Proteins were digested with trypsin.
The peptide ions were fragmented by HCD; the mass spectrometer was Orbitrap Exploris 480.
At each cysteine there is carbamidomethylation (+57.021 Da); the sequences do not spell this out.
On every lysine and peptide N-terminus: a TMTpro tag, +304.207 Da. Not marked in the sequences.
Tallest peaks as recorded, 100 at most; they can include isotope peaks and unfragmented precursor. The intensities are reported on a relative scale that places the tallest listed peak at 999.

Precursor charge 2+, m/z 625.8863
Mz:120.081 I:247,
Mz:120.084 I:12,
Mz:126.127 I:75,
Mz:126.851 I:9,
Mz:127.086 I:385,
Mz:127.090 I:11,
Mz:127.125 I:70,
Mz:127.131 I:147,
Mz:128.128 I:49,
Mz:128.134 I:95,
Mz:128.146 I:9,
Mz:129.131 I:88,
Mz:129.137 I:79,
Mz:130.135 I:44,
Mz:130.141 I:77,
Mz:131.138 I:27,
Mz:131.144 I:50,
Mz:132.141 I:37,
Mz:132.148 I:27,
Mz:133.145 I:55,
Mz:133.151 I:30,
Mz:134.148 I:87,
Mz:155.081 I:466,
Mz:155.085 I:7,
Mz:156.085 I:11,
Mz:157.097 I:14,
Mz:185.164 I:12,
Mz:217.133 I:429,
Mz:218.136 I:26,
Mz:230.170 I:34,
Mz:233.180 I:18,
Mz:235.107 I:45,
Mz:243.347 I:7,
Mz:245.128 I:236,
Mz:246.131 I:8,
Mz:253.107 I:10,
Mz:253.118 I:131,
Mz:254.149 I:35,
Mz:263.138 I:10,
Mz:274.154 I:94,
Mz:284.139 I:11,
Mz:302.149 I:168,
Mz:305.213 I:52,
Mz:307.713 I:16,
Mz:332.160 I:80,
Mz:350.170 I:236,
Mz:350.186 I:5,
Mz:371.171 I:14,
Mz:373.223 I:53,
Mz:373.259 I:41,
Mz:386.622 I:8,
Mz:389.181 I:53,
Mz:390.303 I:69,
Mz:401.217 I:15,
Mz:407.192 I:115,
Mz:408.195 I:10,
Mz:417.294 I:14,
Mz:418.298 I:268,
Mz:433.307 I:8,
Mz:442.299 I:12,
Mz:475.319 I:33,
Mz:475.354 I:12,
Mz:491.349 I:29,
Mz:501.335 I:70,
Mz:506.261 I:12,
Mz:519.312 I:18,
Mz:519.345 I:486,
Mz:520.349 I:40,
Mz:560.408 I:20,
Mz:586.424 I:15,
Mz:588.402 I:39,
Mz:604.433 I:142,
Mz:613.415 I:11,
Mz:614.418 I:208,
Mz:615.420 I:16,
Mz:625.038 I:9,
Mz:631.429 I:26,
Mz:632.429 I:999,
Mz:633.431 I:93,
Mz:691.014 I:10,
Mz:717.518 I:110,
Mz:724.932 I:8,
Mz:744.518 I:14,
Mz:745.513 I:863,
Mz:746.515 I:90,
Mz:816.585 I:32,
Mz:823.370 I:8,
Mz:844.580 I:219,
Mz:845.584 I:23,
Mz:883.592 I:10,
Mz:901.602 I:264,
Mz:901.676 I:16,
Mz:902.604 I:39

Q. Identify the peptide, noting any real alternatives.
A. LTIIVGPFS
P(correct): 99%
Lower-ranked matches: none

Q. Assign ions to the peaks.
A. 120.08 imm. F, 126.13 tag reporter, 127.09 internal-GP-28, 127.13 tag reporter, 127.13 tag reporter, 128.13 tag reporter, 128.13 tag reporter, 129.13 tag reporter, 129.14 tag reporter, 130.14 tag reporter, 130.14 tag reporter, 131.14 tag reporter, 131.14 tag reporter, 132.14 tag reporter, 132.15 tag reporter, 133.15 tag reporter, 133.15 tag reporter, 134.15 tag reporter, 155.08 internal-GP, 156.09 internal-GP+i, 157.10 internal-VG, 217.13 internal-PF-28, 218.14 internal-PF-28+i, 235.11 y(2)-18, 245.13 internal-PF, 246.13 internal-PF+i, 253.12 y(2), 254.15 internal-VGP, 302.15 internal-GPF, 305.21 whole tag, 332.16 y(3)-18, 350.17 y(3), 389.18 y(4)-18, 390.30 a(1), 401.22 internal-VGPF, 407.19 y(4), 408.20 y(4)+i, 418.30 b(1), 491.35 a(2), 501.34 b(2)-18, 506.26 y(5), 519.35 b(2), 520.35 b(2)+i, 604.43 a(3), 614.42 b(3)-18, 615.42 b(3)-18+i, 632.43 b(3), 633.43 b(3)+i, 717.52 a(4), 745.51 b(4), 746.52 b(4)+i, 816.59 a(5), 844.58 b(5), 845.58 b(5)+i, 883.59 b(6)-18, 901.60 b(6), 902.60 b(6)+i

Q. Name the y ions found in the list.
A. y2, y3, y4 and y5.

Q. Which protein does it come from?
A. EGF-containing fibulin-like extracellular matrix protein 1 (EFEMP1, Q12805), residues 484 to 492.